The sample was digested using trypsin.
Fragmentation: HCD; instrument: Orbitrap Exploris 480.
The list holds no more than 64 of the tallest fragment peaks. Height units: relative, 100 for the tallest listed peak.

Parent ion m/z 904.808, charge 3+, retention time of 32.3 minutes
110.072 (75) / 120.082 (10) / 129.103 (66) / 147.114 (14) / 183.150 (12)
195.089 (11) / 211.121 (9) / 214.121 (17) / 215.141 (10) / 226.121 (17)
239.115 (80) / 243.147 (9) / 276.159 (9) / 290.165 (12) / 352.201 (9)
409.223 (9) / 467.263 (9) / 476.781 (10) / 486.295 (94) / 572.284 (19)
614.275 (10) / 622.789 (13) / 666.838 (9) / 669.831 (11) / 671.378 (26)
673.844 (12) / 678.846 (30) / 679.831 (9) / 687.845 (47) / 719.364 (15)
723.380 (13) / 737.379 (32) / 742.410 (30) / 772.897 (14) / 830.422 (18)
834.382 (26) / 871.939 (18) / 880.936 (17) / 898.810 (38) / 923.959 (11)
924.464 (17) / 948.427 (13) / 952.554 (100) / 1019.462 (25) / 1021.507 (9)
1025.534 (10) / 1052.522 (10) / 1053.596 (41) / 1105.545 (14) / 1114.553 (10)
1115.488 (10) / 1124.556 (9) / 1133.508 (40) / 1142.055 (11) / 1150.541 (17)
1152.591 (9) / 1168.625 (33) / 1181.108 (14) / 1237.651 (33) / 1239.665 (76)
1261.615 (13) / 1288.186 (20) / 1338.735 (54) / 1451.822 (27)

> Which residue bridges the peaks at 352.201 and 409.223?
Subtraction gives 57.022, which matches the residue mass of glycine (G) (57.021).

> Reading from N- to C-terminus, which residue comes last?
K = lysine.

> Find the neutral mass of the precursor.
By the relation M = (m/z − 1.00728) × 3, M is 2711.402 Da.

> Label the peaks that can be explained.
imm. H = 110.07, imm. F = 120.08, y1-H2O = 129.10, y1 = 147.11, a2 = 211.12, TL internal = 215.14, QP internal = 226.12, b2 = 239.12, NK internal = 243.15, y2 = 276.16, b3 = 352.20, b4 = 409.22, PLAGQ internal = 467.26, y9²⁺ = 476.78, y4 = 486.30, b5 = 572.28, b11-NH3²⁺ = 622.79, y6 = 671.38, b12-H2O²⁺ = 678.85, b12²⁺ = 687.85, b6 = 719.36, b13²⁺ = 737.38, y7 = 742.41, b14²⁺ = 772.90, b15²⁺ = 830.42, b7 = 834.38, b16-H2O²⁺ = 871.94, b16²⁺ = 880.94, p-H2O³⁺ = 898.81, b8 = 948.43, y9 = 952.55, b9 = 1019.46, b19²⁺ = 1021.51, y10 = 1053.60, b21-NH3²⁺ = 1105.55, b10-H2O = 1115.49, b10 = 1133.51, y21²⁺ = 1152.59, y11 = 1168.63, y22²⁺ = 1181.11, y23²⁺ = 1237.65, y12 = 1239.67, b11 = 1261.62, y24²⁺ = 1288.19, y13 = 1338.74, y14 = 1451.82

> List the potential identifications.
1. HTLGYFDNANKLVADTPLAGQPLEK (almost certain, 99%)

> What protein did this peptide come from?
Superoxide dismutase (C3Y92_01980, A0A4P6HH44, Solidesulfovibrio carbinolicus), residues 67 to 91.

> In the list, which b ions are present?
b2, b3, b4, b5, b6, b7, b8, b9, b10, b11, b12, b13, b14, b15, b16 and b19.